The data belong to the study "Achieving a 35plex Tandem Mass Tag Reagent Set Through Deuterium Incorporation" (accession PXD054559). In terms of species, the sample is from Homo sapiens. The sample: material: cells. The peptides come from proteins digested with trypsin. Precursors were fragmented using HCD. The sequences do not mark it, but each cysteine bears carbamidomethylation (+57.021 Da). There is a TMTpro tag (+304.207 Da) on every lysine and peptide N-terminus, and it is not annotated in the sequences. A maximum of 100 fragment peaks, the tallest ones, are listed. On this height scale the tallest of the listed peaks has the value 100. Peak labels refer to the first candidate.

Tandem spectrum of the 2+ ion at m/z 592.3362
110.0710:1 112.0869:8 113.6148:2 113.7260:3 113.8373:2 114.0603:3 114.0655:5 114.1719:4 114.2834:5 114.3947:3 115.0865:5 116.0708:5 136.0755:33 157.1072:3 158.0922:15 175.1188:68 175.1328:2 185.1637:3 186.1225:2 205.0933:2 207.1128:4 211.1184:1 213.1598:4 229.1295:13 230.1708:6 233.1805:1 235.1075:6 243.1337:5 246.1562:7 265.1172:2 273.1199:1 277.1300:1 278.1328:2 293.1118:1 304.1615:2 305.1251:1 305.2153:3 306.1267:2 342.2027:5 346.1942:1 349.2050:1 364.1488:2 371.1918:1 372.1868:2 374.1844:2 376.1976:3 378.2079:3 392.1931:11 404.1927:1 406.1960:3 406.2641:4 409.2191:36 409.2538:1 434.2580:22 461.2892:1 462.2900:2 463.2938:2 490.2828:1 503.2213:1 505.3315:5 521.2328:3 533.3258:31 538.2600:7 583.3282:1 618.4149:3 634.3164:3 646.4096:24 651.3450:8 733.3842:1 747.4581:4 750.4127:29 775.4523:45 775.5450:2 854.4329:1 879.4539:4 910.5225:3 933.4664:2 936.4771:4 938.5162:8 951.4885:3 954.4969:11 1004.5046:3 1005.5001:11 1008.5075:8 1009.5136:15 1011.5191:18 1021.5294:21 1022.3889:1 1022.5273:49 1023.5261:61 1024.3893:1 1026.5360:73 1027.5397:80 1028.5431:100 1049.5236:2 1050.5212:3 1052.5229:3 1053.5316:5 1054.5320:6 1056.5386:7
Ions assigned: y1 = 175.1188, y2 = 246.1562, y3 = 409.2191, y4 = 538.2600, y5 = 651.3450, y6 = 750.4127, b1 = 434.2580, b2 = 533.3258, b3 = 646.4096, b4 = 775.4523, b5 = 938.5162, y1-18 = 157.1072, y1-17 = 158.0922, y2-17 = 229.1295, y3-17 = 392.1931, y4-17 = 521.2328, y5-17 = 634.3164, y6-17 = 733.3842, a1 = 406.2641, a2 = 505.3315, a3 = 618.4149, a4 = 747.4581, a5 = 910.5225, p-18^2 = 583.3282, internal-VIE = 342.2027, internal-EYA = 364.1488, internal-IEY = 406.1960, imm R-17 = 112.0869, imm Y = 136.0755, tag ion = 305.2153
Sequence: EVIEYAR
Estimated confidence: 99%
Also possible: nothing close
Mods: only the fixed ones; Formula: C47[13C]7H87N11[15N]2O16; Calculated monoisotopic mass: 1182.6569 Da; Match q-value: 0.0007; Protein match: Beta-hexosaminidase subunit alpha (HEXA, P06865); Residues: 241-247; Residues whose order the peaks leave open: none